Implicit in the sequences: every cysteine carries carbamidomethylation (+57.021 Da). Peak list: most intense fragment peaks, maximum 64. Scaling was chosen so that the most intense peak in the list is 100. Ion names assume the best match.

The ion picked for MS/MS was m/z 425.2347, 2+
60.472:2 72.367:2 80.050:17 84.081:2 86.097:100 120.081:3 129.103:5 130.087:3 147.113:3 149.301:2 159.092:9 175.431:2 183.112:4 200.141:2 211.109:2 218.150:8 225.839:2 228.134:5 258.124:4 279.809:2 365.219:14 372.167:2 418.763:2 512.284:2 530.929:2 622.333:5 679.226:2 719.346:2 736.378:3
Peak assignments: y_1 +K (147.113) | y_2 +A (218.150) | y_3 +F (365.219) | y_5 +AW (622.333) | y_6 +N (736.378) | b_2 +LN (228.134) | y_1-H2O (129.103) | y_1-NH3 (130.087) | y_6-NH3 (719.346) | b_2-NH3 (211.109) | a_2 (200.141) | internal AW (258.124) | internal NAW (372.167) | Imm-K-NH3 (84.081) | Imm-L/I (86.097) | Imm-F (120.081) | Imm-W (159.092)
Match: LNAWFAK (near certain)
Modifications: none
Precursor error: +0.4 ppm
Matched intensity: 81%
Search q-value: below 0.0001
Species: Nitrososphaera viennensis
Measured neutral mass: 848.455 Da
Order not shown by the fragments: A3-W4

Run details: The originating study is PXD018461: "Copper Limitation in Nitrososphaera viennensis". Derived from Nitrososphaera viennensis EN76. The sample: strain: EN76; material: cells; treatment: copper limitation (TETA chelator); time: 13 days; extract: TRIzol protein extract. Enzymatic digestion was performed using trypsin. Spectra from Q Exactive Plus. These are deconvoluted peaks, so an ion of higher charge, the precursor included, can appear at its 1+ m/z.